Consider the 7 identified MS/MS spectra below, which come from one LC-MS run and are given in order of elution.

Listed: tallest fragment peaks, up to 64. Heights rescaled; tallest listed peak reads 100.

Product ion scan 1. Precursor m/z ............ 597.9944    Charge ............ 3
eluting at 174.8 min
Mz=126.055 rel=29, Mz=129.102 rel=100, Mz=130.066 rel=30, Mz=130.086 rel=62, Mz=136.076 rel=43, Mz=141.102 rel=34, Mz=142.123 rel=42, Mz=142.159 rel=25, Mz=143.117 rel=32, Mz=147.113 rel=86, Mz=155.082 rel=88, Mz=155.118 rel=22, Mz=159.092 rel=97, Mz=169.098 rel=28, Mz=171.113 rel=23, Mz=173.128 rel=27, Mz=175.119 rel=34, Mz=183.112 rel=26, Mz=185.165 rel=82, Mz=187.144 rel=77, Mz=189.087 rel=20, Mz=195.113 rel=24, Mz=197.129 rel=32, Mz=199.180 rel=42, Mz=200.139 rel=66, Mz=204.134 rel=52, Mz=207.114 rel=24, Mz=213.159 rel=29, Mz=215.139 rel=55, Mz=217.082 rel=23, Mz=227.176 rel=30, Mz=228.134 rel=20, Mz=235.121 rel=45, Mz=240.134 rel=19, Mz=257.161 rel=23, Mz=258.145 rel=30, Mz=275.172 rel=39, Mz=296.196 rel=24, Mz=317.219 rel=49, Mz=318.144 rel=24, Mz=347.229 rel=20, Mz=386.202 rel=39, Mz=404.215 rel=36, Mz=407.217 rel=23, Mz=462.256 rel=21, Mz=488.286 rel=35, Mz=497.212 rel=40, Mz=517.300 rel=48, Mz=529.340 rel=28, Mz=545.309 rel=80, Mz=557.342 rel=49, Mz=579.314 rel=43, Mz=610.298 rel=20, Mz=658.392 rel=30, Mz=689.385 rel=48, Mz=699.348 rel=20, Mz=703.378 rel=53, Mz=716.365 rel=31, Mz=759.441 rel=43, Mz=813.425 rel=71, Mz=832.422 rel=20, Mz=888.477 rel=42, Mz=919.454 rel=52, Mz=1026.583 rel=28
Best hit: LTPPPPVGISEWIEQK picked at isotope +1 (confidence 99%)
Modified residues: none
Theoretical neutral mass: 1789.9614 Da
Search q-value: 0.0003
Stretches of unproven order: L1-T2, P3-G8
What each peak is: 129.102 = y1-H2O+, 130.086 = y1-NH3+, 147.113 = y1+, 159.092 = imm W, 187.144 = a2+, 197.129 = b2-H2O+, 215.139 = b2+, 257.161 = y2-H2O+, 258.145 = y2-NH3+, 275.172 = y2+, 386.202 = y3-H2O+, 404.215 = y3+, 488.286 = b5-H2O+, 517.300 = y4+, 545.309 = internal PPPPVG, 703.378 = y5+, 759.441 = b8+, 832.422 = y6+, 919.454 = y7+

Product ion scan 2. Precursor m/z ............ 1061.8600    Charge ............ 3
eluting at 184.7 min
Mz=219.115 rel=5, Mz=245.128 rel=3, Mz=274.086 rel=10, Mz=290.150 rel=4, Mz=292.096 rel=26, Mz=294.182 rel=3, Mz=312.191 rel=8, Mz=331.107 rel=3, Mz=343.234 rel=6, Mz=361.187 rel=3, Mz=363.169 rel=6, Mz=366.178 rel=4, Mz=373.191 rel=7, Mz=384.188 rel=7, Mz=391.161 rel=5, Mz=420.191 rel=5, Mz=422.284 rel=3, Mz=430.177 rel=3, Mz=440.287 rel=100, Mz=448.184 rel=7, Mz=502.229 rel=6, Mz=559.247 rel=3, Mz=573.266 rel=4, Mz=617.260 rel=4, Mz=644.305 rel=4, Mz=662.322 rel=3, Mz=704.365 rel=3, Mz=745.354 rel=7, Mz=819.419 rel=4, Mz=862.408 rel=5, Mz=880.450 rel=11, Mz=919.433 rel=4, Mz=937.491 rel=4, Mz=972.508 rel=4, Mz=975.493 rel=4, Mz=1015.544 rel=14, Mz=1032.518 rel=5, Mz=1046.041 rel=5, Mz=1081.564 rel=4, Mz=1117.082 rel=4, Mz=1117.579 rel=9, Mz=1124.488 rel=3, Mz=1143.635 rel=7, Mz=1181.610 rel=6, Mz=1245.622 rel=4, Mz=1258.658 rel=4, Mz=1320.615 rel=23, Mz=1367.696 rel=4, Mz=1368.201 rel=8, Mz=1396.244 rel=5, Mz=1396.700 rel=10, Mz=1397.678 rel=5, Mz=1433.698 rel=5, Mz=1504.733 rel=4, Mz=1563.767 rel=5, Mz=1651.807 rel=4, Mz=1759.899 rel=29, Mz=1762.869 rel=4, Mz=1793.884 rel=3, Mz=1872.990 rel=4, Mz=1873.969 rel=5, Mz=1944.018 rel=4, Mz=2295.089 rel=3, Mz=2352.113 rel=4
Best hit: GSM(+15.99)VGPFQEAAFALPVSSMDKPVYTDPPVK picked at isotope +2 (confidence 98%)
Modified residues: oxidation on M3
Theoretical neutral mass: 3180.5512 Da
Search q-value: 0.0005
Stretches of unproven order: G1-M3, P6-F7, P15-V16, S17-M19, P22-V23, Y24-D26, P28-K30
What each peak is: 219.115 = internal AF, 245.128 = internal PF, 274.086 = b3-H2O+, 290.150 = internal AAF, 292.096 = b3+, 294.182 = internal PPV, 343.234 = y3+, 361.187 = internal AAFA, 363.169 = a4+, 384.188 = b5-CH4SO+, 391.161 = b4+, 420.191 = a5+, 430.177 = b5-H2O+, 440.287 = y4+, 448.184 = b5+, 502.229 = internal PFQE, 573.266 = internal PFQEA, 617.260 = internal PVSSMD, 644.305 = internal PFQEAA, 819.419 = y7+, 880.450 = y16++, 972.508 = y18++, 1015.544 = y9+, 1046.041 = y19++, 1081.564 = y20++, 1117.082 = y21++, 1117.579 = y21++ 13C, 1143.635 = y10+, 1181.610 = y22++, 1245.622 = y23++, 1258.658 = y11+, 1367.696 = y25++, 1368.201 = y25++ 13C, 1563.767 = y14+, 1759.899 = y16+, 1872.990 = y17+, 1944.018 = y18+

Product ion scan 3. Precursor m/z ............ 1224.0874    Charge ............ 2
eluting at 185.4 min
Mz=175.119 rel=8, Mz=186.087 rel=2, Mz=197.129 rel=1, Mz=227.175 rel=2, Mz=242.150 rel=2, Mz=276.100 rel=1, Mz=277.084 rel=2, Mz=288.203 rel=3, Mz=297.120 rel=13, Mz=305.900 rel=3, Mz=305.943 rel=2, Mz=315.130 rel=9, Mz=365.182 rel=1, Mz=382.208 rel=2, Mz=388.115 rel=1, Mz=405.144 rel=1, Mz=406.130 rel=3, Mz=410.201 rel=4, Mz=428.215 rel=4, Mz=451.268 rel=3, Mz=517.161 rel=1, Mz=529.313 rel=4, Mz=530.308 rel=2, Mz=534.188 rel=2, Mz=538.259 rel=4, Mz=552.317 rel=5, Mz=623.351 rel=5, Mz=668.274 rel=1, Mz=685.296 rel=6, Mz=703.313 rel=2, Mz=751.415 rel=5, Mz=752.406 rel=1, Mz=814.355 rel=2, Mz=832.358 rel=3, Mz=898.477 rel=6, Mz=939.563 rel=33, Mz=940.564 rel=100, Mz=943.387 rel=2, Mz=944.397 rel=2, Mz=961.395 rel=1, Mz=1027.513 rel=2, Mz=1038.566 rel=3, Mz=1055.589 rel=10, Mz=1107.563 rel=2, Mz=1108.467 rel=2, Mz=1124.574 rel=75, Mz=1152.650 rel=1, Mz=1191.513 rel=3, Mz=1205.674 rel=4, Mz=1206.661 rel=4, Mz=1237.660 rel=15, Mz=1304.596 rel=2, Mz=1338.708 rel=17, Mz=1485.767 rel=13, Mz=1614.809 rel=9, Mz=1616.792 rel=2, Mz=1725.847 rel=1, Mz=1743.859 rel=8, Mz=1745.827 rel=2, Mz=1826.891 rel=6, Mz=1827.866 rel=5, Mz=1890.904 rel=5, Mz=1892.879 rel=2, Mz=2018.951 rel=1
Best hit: EGQLQM(+15.99)EEFTLPEFQATYLR picked at isotope +1 (confidence 99%)
Modified residues: oxidation on M6
Theoretical neutral mass: 2445.1522 Da
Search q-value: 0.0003
Stretches of unproven order: E1-Q3
What each peak is: 175.119 = y1+, 186.087 = internal GQ, 242.150 = internal QL, 276.100 = internal QM(+15.99), 277.084 = internal M(+15.99)E, 288.203 = y2+, 297.120 = b3-H2O+, 315.130 = b3+, 388.115 = internal M(+15.99)EE-H2O, 405.144 = internal QM(+15.99)E, 406.130 = internal M(+15.99)EE, 410.201 = b4-H2O+, 428.215 = b4+, 451.268 = y3+, 534.188 = internal QM(+15.99)EE, 538.259 = b5-H2O+, 552.317 = y4+, 623.351 = y5+, 685.296 = b6-H2O+, 703.313 = b6+, 751.415 = y6+, 832.358 = b7+, 898.477 = y7+, 943.387 = b8-H2O+, 944.397 = b8-H2O+ 13C, 961.395 = b8+, 1027.513 = y8+, 1107.563 = y9-NH3+, 1108.467 = b9+, 1124.574 = y9+, 1191.513 = b10-H2O+, 1237.660 = y10+, 1304.596 = b11-H2O+, 1338.708 = y11+, 1485.767 = y12+, 1614.809 = y13+, 1725.847 = y14-H2O+, 1743.859 = y14+, 1826.891 = y15-CH4SO+, 1890.904 = y15+, 2018.951 = y16+

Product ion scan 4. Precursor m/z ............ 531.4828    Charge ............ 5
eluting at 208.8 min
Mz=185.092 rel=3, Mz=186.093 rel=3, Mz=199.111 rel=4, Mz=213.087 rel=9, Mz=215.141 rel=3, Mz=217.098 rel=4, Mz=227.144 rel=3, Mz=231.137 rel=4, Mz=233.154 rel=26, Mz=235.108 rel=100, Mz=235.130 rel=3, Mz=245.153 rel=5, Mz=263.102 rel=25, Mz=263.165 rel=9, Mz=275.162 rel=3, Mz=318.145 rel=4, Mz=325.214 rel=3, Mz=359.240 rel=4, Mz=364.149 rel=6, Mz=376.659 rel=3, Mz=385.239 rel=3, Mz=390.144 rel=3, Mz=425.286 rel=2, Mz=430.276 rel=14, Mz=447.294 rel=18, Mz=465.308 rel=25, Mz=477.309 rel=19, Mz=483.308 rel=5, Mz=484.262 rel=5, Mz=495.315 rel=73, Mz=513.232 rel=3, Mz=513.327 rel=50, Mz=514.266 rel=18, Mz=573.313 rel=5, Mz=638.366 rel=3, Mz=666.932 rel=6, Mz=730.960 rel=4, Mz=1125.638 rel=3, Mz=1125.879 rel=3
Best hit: DFTPDC(+57.02)QAAWQKLVRVVAHALAR picked at isotope +1 (confidence 90%)
Modified residues: carbamidomethylation on C6
Theoretical neutral mass: 2651.3755 Da
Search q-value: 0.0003
Stretches of unproven order: D1-F2, P4-W10, K12-V17, A18-H19, L21-R23
What each peak is: 235.108 = a2+, 263.102 = b2+, 359.240 = y3+, 364.149 = b3+, 430.276 = y4+, 638.366 = y6+, 666.932 = y12++, 730.960 = y13++

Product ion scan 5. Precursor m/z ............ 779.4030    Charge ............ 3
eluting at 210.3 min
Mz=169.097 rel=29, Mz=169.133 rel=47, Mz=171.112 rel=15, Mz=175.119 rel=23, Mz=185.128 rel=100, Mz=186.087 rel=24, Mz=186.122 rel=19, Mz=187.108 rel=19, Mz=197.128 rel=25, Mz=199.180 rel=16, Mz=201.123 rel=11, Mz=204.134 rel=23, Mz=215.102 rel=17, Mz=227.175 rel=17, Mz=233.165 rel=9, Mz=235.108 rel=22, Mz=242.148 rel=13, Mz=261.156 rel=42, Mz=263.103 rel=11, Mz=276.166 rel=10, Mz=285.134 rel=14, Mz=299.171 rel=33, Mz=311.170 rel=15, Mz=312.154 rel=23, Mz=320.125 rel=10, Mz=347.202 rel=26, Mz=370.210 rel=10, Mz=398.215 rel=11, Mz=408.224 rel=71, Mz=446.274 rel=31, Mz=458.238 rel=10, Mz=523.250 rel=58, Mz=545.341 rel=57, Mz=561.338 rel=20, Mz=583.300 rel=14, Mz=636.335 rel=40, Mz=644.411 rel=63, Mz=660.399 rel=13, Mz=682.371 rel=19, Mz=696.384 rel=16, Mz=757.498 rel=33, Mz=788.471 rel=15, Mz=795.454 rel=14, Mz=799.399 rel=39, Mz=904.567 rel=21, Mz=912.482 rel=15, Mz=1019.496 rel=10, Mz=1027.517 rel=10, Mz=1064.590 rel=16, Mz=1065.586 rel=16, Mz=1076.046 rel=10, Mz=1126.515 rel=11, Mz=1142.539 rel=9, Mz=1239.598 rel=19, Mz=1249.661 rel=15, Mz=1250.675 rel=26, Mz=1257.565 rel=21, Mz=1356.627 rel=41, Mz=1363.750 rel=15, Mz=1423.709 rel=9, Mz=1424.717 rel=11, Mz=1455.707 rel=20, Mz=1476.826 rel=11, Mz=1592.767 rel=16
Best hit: IAIGQIFHVVDDDLYIDFGGK picked at isotope +1 (confidence 99%)
Modified residues: none
Theoretical neutral mass: 2334.1896 Da
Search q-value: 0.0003
Stretches of unproven order: I1-A2, G4-F7, G20-K21
What each peak is: 185.128 = b2+, 186.122 = y2-H2O+, 187.108 = y2-NH3+, 204.134 = y2+, 242.148 = internal AIG, 261.156 = y3+, 299.171 = internal IGQ, 320.125 = internal DFG, 370.210 = internal AIGQ, 398.215 = internal IFH, 408.224 = y4+, 523.250 = y5+, 636.335 = y6+, 799.399 = y7+, 912.482 = y8+, 1019.496 = y18++, 1027.517 = y9+, 1076.046 = y19++, 1142.539 = y10+, 1257.565 = y11+, 1356.627 = y12+, 1423.709 = b13+, 1424.717 = b13+ 13C, 1455.707 = y13+, 1592.767 = y14+

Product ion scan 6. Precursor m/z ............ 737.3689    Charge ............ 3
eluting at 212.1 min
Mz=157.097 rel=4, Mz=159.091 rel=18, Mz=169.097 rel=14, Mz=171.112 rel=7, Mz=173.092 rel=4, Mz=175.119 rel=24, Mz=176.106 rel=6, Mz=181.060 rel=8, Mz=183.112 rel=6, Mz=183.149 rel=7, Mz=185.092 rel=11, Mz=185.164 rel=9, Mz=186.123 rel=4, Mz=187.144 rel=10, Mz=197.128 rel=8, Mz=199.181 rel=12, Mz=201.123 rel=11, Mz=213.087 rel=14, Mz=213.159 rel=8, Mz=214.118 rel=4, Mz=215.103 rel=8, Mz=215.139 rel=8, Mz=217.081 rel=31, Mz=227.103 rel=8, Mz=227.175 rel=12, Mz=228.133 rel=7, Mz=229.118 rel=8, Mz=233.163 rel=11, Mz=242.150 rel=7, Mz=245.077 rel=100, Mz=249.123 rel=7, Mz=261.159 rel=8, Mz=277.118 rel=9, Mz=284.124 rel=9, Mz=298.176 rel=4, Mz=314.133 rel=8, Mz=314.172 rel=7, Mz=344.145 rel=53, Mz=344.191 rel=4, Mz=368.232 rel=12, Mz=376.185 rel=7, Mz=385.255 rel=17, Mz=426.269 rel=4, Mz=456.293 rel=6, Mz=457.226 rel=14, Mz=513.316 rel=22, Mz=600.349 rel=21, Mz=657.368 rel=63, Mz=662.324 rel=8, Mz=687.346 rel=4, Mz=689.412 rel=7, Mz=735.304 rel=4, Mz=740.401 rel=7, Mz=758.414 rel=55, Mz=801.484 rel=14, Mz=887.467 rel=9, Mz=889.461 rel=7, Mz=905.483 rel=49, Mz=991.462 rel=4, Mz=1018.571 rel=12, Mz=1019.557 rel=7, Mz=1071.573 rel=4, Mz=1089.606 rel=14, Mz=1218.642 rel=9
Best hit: DEVLFSNWEALFTGSGAPLR picked at isotope +1 (confidence 98%)
Modified residues: none
Theoretical neutral mass: 2208.0851 Da
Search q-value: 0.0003
Stretches of unproven order: D1-E2, F5-W8, P18-L19
What each peak is: 159.091 = imm W, 169.097 = internal AP, 175.119 = y1+, 185.164 = internal VL-CO, 201.123 = internal EV-CO, 213.159 = internal VL, 217.081 = a2+, 229.118 = internal EV, 233.163 = internal LF-CO, 245.077 = b2+, 249.123 = internal FT, 261.159 = internal LF, 314.172 = internal EAL, 344.145 = b3+, 368.232 = y3-NH3+, 385.255 = y3+, 456.293 = y4+, 457.226 = b4+, 513.316 = y5+, 600.349 = y6+, 657.368 = y7+, 740.401 = y8-H2O+, 758.414 = y8+, 887.467 = y9-H2O+, 905.483 = y9+, 991.462 = b8+, 1018.571 = y10+, 1089.606 = y11+, 1218.642 = y12+

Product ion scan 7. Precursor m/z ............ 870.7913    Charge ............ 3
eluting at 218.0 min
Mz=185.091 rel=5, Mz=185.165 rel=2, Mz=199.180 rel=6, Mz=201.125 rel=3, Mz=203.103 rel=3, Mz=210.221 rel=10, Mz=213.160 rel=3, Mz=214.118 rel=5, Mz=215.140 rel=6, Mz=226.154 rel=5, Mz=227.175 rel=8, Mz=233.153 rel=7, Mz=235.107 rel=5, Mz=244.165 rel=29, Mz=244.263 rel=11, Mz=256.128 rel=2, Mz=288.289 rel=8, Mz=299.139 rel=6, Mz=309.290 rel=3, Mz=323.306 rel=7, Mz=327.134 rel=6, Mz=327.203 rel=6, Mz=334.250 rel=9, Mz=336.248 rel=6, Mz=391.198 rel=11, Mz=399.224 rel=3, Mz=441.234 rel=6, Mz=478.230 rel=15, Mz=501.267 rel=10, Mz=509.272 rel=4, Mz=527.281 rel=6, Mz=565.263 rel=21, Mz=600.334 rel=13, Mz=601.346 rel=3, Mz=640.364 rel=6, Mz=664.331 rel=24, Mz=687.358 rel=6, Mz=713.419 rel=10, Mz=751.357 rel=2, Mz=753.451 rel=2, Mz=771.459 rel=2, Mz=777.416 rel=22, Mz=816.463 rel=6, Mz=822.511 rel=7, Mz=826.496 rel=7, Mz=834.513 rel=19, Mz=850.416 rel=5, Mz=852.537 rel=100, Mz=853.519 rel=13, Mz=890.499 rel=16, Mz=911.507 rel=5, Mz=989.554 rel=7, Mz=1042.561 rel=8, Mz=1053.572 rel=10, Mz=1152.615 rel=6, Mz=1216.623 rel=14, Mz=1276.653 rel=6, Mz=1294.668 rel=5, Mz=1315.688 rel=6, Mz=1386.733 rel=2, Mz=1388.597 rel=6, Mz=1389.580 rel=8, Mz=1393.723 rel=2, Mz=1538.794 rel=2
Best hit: TTAGLTLLGTMYAVYYLLVSSM(+15.99)PK picked at isotope +1 (confidence 99%)
Modified residues: oxidation on M22
Theoretical neutral mass: 2608.3532 Da
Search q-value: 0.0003
Stretches of unproven order: A3-L8, G9-Y12, P23-K24
What each peak is: 185.091 = b2-H2O+, 203.103 = b2+, 226.154 = y2-H2O+, 244.165 = y2+, 256.128 = b3-H2O+, 327.203 = y3-CH4SO+, 391.198 = y3+, 478.230 = y4+, 501.267 = y5-CH4SO+, 527.281 = y9++, 565.263 = y5+, 600.334 = y6-CH4SO+, 640.364 = b7-H2O+, 664.331 = y6+, 713.419 = y7-CH4SO+, 753.451 = b8-H2O+, 771.459 = b8+, 777.416 = y7+, 826.496 = y8-CH4SO+, 890.499 = y8+, 911.507 = b10-H2O+, 1042.561 = b11-H2O+, 1053.572 = y9+, 1216.623 = y10+, 1276.653 = b13-H2O+, 1294.668 = b13+, 1315.688 = y11+, 1386.733 = y12+, 1393.723 = b14+, 1538.794 = b15-H2O+

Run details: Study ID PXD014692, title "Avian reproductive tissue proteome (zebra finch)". The sample analysed here came from Taeniopygia guttata. The digesting enzyme was trypsin. Spectra were acquired by HCD fragmentation; the instrument was Q Exactive.